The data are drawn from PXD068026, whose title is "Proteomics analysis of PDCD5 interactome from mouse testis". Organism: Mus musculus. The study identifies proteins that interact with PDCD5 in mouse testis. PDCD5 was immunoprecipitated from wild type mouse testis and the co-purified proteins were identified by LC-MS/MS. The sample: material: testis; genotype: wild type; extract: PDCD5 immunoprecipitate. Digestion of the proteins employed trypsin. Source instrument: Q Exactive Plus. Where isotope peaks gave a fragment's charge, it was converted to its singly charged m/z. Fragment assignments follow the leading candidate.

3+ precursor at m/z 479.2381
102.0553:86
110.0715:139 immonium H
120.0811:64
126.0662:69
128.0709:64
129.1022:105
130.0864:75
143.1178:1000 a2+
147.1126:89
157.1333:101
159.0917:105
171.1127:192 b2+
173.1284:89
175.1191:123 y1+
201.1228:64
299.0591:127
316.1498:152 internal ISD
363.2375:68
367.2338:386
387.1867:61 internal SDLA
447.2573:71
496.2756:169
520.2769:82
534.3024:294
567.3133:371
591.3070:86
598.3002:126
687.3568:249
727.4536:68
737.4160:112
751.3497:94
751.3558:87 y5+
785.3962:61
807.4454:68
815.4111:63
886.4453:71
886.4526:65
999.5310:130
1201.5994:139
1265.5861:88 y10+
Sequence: GISDLAQHYLM[Dioxidation]R (prob. 0.25) / anything else (prob. 0.75)
Measured neutral mass: 1434.692 Da